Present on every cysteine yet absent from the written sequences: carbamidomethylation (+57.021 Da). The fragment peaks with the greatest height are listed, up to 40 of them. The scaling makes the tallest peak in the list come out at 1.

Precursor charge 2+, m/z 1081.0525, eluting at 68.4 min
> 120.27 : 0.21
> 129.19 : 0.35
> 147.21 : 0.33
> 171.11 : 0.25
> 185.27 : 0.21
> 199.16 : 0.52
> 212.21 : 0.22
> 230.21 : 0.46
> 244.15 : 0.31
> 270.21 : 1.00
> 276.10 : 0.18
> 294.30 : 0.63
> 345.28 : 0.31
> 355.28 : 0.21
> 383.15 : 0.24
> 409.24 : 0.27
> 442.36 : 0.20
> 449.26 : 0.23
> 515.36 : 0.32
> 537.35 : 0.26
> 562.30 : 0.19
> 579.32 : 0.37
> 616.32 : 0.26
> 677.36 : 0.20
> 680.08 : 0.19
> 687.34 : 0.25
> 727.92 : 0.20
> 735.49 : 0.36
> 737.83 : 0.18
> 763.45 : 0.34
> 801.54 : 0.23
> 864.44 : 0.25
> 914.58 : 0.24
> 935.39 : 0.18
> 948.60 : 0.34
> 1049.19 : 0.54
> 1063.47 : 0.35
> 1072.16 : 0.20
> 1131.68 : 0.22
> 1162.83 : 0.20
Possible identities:
#1 VVAIQDHTATLFNATGIDM(ox)K 99%
PTMs: oxidation on M19; Molecular formula: C94H153N25O31S; Theoretical neutral mass: 2160.0885 Da; Bond coverage: 10 of 19; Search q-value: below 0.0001; Measured neutral mass: 2160.090 Da
What each peak is: 147.21 (y1); 294.30 (y2); 409.24 (y3); 579.32 (y5); 199.16 (b2); 270.21 (b3); 383.15 (b4); 763.45 (b7); 864.44 (b8); 935.39 (b9); 129.19 (y1-H2O); 276.10 (y2-H2O); 562.30 (y5-NH3); 1131.68 (b11-H2O); 171.11 (a2); 355.28 (a4); 735.49 (a7); 1072.16 (prec-H2O²⁺); 120.27 (Imm-F)

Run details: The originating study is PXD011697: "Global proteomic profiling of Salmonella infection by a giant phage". Recorded for this sample: organism: Salmonella enterica serovar Typhimurium; material: cells; medium: M9CA medium with glucose. Peptides were produced with trypsin as the protease. The experiment used Orbitrap Fusion Lumos as its mass spectrometer. Fragments were measured at unit resolution, so match them within 0.5 m/z.